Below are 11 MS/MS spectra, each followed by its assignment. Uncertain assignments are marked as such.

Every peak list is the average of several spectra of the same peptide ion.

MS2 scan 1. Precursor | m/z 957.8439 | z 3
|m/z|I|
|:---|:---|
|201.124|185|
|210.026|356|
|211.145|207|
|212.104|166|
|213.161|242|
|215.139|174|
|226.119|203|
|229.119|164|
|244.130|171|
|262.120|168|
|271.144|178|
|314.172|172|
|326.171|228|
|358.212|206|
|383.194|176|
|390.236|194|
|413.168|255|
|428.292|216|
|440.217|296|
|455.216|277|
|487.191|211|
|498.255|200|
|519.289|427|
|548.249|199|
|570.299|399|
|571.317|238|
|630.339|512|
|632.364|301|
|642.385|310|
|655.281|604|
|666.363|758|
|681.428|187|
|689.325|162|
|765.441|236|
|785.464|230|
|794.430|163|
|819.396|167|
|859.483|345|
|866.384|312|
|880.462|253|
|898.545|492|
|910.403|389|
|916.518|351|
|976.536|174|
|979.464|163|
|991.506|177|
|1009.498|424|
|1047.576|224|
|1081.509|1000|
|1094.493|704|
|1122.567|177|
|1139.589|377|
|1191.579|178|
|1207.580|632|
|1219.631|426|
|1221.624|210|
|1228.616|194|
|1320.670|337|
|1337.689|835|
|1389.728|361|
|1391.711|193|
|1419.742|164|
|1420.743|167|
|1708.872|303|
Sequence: ENNFALPAVNC(+210.20)VGTDSINAVLETAAK
How sure: uncertain, 60%
Not ruled out: none of these - uncertain, 40%
Matched peaks: 390.236 is y4, 632.364 is y6, 916.518 is y9, 1389.728 is y14, 689.325 is b6, 201.124 is y2-NH3, 487.191 is b4-H2O

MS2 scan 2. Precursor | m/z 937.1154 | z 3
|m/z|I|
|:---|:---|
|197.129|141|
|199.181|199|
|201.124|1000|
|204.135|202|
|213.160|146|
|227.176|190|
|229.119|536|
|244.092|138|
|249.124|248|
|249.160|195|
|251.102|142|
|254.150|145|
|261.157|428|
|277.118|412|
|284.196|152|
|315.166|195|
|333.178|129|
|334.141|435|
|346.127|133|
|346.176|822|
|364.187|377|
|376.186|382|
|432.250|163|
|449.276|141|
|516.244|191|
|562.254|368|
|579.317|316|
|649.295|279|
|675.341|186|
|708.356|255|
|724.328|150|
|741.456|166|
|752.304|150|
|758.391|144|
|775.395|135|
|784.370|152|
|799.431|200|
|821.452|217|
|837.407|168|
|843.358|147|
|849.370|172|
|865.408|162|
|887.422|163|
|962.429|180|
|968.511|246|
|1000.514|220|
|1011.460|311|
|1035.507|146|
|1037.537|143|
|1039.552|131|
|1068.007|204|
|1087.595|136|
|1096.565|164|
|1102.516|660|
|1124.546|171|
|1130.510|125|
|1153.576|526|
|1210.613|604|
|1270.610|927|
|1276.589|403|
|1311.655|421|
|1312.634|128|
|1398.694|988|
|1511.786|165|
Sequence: DLFEGLLVS(+27.99)DLDGHPAPGVAESWDNK
How sure: probable, 90%
Matched peaks: 261.157 is y2, 649.295 is y5, 849.370 is y7, 1102.516 is y10, 1270.610 is y12, 1011.460 is y19++, 1068.007 is y20++, 229.119 is b2, 376.186 is b3, 562.254 is b5, 675.341 is b6, 1124.546 is b22++, 724.328 is y14-NH3++, 201.124 is a2, 254.150 is internal PGV, 284.196 is internal GLL, 334.141 is internal FEG

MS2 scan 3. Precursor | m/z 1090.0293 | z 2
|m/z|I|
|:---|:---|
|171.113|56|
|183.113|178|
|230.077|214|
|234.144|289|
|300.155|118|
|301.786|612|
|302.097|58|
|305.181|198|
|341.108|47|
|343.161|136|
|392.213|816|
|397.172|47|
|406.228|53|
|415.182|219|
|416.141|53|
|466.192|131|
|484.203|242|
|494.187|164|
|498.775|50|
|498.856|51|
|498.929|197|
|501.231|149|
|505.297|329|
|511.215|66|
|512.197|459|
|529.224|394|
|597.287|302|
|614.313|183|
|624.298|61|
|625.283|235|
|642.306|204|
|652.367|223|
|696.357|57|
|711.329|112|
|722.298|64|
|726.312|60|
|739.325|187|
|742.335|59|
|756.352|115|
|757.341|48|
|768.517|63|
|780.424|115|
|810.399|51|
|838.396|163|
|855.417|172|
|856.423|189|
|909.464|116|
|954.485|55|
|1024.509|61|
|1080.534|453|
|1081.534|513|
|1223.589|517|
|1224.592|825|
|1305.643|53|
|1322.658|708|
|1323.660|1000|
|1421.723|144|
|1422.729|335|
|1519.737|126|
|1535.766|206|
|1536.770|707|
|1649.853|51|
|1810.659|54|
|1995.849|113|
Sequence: LGEDNINVVE(+15.99)GNEQFISASK
How sure: secure, 99%
Matched peaks: 234.144 is y2, 305.181 is y3, 392.213 is y4, 505.297 is y5, 652.367 is y6, 780.424 is y7, 909.464 is y8, 1080.534 is y10, 171.113 is b2, 300.155 is b3, 415.182 is b4, 529.224 is b5, 642.306 is b6, 756.352 is b7, 855.417 is b8, 954.485 is b9, 1519.737 is y14-H2O, 397.172 is b4-H2O, 511.215 is b5-H2O, 512.197 is b5-NH3, 624.298 is b6-H2O, 625.283 is b6-NH3, 739.325 is b7-NH3, 838.396 is b8-NH3, 501.231 is a5, 614.313 is a6, 230.077 is internal DN, 302.097 is internal GED, 343.161 is internal DNI, 416.141 is internal GEDN, 856.423 is b8 isotope, 1081.534 is y10 isotope

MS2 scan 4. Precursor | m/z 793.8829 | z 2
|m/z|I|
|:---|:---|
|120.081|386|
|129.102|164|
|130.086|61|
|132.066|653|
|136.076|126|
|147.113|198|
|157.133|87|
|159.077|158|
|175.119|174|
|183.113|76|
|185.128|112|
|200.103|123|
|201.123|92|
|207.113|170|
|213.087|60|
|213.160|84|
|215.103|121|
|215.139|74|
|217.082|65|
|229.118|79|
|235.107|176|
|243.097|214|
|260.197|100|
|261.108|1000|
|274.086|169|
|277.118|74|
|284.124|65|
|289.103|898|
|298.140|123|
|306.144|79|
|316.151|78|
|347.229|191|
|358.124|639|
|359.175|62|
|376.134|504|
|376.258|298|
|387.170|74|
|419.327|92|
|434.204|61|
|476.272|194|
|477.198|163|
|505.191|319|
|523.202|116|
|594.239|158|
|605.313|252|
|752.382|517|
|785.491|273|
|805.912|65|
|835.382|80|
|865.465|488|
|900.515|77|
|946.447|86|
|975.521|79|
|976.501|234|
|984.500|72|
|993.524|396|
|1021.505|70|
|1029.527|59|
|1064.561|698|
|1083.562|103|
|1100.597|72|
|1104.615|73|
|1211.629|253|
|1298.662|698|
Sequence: (+58.01)-TESFAQLFEESLK
How sure: secure, 99%
Matched peaks: 147.113 is y1, 260.197 is y2, 347.229 is y3, 476.272 is y4, 605.313 is y5, 752.382 is y6, 865.465 is y7, 993.524 is y8, 1064.561 is y9, 1211.629 is y10, 1298.662 is y11, 289.103 is b2, 376.134 is b3, 523.202 is b4, 594.239 is b5, 835.382 is b7, 129.102 is y1-H2O, 130.086 is y1-NH3, 975.521 is y8-H2O, 976.501 is y8-NH3, 358.124 is b3-H2O, 505.191 is b4-H2O, 132.066 is a1, 261.108 is a2, 183.113 is internal SL-H2O, 200.103 is internal AQ, 201.123 is internal SL, 207.113 is internal SF-CO, 217.082 is internal ES, 235.107 is internal SF, 277.118 is internal FE, 306.144 is internal SFA, 434.204 is internal SFAQ, 120.081 is Imm-F

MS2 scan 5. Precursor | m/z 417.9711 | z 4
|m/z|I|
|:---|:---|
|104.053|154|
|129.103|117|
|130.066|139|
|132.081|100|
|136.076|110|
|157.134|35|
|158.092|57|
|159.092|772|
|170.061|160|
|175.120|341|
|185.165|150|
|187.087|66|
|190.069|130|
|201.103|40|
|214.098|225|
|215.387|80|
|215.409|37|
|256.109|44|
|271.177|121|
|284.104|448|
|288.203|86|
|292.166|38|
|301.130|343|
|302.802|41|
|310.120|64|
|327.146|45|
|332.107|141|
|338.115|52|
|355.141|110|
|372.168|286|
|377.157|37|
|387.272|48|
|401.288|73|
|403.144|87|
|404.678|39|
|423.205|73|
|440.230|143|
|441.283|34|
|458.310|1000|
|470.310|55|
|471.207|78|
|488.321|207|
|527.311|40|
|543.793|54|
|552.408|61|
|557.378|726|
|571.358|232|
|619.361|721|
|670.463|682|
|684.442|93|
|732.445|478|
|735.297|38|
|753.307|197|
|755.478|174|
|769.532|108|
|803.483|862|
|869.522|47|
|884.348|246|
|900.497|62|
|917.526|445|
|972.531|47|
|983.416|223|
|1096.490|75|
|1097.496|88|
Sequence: YKDSGSDM(+15.99)VLVGLLR
How sure: secure, 99%
Matched peaks: 175.120 is y1, 288.203 is y2, 401.288 is y3, 458.310 is y4, 557.378 is y5, 670.463 is y6, 769.532 is y7, 292.166 is b2, 753.307 is b7, 377.157 is b7++, 158.092 is y1-NH3, 271.177 is y2-NH3, 441.283 is y4-NH3, 735.297 is b7-H2O, 104.053 is Imm-M, 136.076 is Imm-Y

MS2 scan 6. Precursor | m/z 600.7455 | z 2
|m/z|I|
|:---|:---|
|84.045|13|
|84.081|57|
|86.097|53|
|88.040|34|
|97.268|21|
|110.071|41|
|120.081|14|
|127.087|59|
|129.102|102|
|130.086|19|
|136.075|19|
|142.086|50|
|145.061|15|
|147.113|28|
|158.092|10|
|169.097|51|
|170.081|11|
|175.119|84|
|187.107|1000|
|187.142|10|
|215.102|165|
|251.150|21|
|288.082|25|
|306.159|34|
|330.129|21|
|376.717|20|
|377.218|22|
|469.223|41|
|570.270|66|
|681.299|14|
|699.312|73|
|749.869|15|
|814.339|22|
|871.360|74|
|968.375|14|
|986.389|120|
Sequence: DVDGDQ(+0.98)TYMR
How sure: secure, 99%
Matched peaks: 175.119 is y1, 306.159 is y2, 469.223 is y3, 570.270 is y4, 699.312 is y5, 814.339 is y6, 871.360 is y7, 986.389 is y8, 215.102 is b2, 330.129 is b3, 158.092 is y1-NH3, 681.299 is y5-H2O, 968.375 is y8-H2O, 88.040 is a1, 187.107 is a2, 288.082 is internal DGD, 136.075 is Imm-Y

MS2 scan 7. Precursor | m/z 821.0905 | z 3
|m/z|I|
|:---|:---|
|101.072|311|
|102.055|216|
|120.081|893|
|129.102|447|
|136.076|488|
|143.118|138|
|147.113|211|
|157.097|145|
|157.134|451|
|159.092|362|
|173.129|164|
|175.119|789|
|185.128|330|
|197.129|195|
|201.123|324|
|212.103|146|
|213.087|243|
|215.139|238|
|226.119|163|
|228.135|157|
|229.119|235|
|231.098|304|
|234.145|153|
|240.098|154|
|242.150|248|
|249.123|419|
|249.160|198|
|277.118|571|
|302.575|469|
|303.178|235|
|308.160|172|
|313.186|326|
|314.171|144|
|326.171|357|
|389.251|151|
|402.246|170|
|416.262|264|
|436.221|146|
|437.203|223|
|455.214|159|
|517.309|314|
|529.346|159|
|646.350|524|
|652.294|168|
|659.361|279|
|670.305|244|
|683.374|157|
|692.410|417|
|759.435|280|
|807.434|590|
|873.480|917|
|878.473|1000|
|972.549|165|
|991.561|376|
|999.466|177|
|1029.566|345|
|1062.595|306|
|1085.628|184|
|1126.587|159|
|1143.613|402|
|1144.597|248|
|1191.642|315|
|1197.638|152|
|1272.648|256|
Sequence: LAQFTSLQ(+0.98)ADLENGVNLEQTIR
How sure: uncertain, 50%
Not ruled out: LAQ(+0.98)FTSLQADLENGVNLEQTIR - uncertain, 45%
Localization is not certain.
Matched peaks, taking the likeliest candidate: 175.119 is y1, 389.251 is y3, 517.309 is y4, 646.350 is y5, 759.435 is y6, 873.480 is y7, 972.549 is y8, 1029.566 is y9, 1143.613 is y10, 1272.648 is y11, 185.128 is b2, 313.186 is b3, 1126.587 is y10-NH3, 157.134 is a2, 314.171 is internal LQ(+0.98)A, 101.072 is Imm-Q, 102.055 is Imm-E, 120.081 is Imm-F, 1144.597 is y10 isotope

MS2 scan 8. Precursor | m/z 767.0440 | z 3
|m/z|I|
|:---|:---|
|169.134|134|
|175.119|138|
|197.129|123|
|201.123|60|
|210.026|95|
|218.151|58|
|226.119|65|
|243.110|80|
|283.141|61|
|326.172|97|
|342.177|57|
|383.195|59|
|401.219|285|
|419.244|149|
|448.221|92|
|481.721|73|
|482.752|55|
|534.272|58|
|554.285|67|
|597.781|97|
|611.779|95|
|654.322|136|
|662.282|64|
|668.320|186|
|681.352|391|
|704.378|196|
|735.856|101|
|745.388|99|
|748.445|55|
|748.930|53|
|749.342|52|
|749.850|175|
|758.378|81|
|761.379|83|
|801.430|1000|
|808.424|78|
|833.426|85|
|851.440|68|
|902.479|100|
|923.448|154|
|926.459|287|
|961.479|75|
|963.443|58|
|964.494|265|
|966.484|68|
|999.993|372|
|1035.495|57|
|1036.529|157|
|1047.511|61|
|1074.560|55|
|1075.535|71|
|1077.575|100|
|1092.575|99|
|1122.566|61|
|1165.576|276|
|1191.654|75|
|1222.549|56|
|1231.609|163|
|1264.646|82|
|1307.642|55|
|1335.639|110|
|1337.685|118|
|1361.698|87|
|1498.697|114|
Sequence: GDKFGEGRDPYLYPGLDIMR
How sure: secure, 99%
Matched peaks: 175.119 is y1, 419.244 is y3, 534.272 is y4, 704.378 is y6, 801.430 is y7, 401.219 is y7++, 964.494 is y8, 482.752 is y8++, 1077.575 is y9, 1337.685 is y11, 833.426 is y14++, 926.459 is y16++, 999.993 is y17++, 448.221 is b4, 481.721 is b9++, 1222.549 is b11, 611.779 is b11++, 1335.639 is b12, 668.320 is b12++, 1498.697 is b13, 749.850 is b13++, 283.141 is b3-H2O, 1307.642 is a12, 383.195 is internal PGLD

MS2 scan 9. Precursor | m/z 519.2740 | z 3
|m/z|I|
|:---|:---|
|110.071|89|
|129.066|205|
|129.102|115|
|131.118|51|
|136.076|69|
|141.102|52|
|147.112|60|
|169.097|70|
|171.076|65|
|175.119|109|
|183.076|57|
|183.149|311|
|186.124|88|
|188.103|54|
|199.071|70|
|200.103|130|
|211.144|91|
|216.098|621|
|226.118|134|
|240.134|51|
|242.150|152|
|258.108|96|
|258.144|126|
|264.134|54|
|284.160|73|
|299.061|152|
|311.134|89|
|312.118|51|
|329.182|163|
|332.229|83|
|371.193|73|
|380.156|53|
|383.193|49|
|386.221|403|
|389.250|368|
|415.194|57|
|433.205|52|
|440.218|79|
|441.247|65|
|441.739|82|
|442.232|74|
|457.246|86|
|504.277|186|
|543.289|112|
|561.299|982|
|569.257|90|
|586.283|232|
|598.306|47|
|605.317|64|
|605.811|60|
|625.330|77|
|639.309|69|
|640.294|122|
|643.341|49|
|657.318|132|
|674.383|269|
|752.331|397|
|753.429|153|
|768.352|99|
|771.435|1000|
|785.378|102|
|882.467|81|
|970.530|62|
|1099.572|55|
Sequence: TNLQEAQPLGNGKK(+58.01)
How sure: secure, 99%
Matched peaks: 504.277 is y4, 561.299 is y5, 674.383 is y6, 771.435 is y7, 386.221 is y7++, 970.530 is y9, 1099.572 is y10, 216.098 is b2, 329.182 is b3, 586.283 is b5, 657.318 is b6, 785.378 is b7, 882.467 is y8-NH3, 441.739 is y8-NH3++, 605.317 is y11-H2O++, 605.811 is y11-NH3++, 199.071 is b2-NH3, 440.218 is b4-NH3, 569.257 is b5-NH3, 639.309 is b6-H2O, 640.294 is b6-NH3, 768.352 is b7-NH3, 188.103 is a2, 183.149 is internal PL-CO, 186.124 is internal GK, 200.103 is internal AQ, 211.144 is internal PL, 226.118 is internal QP, 242.150 is internal LQ, 258.108 is internal QE, 371.193 is internal LQE, 442.232 is internal LQEA

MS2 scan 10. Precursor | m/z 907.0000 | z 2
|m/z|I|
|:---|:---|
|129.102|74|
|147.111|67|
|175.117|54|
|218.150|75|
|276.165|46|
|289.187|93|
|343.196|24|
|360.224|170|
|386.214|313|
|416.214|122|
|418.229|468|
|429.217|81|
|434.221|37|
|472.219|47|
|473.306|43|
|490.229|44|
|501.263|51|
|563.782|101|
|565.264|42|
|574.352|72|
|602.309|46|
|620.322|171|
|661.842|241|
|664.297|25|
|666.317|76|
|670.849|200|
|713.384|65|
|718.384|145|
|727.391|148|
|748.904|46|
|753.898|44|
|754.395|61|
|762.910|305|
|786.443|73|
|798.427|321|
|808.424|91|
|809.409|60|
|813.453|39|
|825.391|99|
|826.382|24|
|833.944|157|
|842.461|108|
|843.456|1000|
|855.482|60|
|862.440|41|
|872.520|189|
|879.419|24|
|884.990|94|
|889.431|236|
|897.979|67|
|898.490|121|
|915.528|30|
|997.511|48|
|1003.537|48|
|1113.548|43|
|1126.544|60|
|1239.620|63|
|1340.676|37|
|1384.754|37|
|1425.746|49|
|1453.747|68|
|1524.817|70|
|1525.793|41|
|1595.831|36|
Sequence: TGRNPQTGK(+57.02)EITIAAAK
How sure: probable, 85%
Not ruled out: TGRNPQTGKE(+57.02)ITIAAAK - outside chance, 15%
Localization is not certain.
Matched peaks, taking the likeliest candidate: 147.111 is y1, 218.150 is y2, 289.187 is y3, 360.224 is y4, 473.306 is y5, 574.352 is y6, 1384.754 is y13, 429.217 is b4, 997.511 is b9, 1126.544 is b10, 563.782 is b10++, 1239.620 is b11, 620.322 is b11++, 1340.676 is b12, 670.849 is b12++, 1453.747 is b13, 727.391 is b13++, 1524.817 is b14, 762.910 is b14++, 1595.831 is b15, 798.427 is b15++, 833.944 is b16++, 129.102 is y1-H2O, 343.196 is y4-NH3, 661.842 is b12-H2O++, 718.384 is b13-H2O++, 753.898 is b14-H2O++, 754.395 is b14-NH3++, 897.979 is precursor-H2O++, 898.490 is precursor-NH3++

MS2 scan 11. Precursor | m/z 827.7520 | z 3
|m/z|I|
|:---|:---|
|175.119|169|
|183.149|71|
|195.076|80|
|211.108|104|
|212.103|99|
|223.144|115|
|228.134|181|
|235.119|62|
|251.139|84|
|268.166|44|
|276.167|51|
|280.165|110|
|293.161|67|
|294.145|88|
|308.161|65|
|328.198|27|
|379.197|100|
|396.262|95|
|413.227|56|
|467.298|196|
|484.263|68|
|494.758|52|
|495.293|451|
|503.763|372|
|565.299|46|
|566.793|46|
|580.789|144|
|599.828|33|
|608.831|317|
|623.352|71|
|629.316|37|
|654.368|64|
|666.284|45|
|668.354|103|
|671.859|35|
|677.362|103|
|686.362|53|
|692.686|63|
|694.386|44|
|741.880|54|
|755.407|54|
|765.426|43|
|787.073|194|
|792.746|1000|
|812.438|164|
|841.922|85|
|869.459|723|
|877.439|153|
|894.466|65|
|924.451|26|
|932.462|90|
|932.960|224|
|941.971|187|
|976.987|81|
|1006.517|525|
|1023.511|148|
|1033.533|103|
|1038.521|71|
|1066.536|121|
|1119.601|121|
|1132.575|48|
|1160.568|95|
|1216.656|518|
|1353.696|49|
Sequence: VQM(+57.02)LAQAAEEHPLHGGTGIAHTR
How sure: secure, 99%
Matched peaks: 175.119 is y1, 276.167 is y2, 413.227 is y3, 484.263 is y4, 654.368 is y6, 812.438 is y8, 869.459 is y9, 1006.517 is y10, 503.763 is y10++, 1119.601 is y11, 1216.656 is y12, 608.831 is y12++, 677.362 is y13++, 741.880 is y14++, 841.922 is y16++, 877.439 is y17++, 976.987 is y19++, 1033.533 is y20++, 228.134 is b2, 494.758 is y10-H2O++, 599.828 is y12-H2O++, 668.354 is y13-H2O++, 932.462 is y18-H2O++, 932.960 is y18-NH3++, 211.108 is b2-NH3, 235.119 is internal HP

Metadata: Sample species: Escherichia coli. Frag. method: HCD.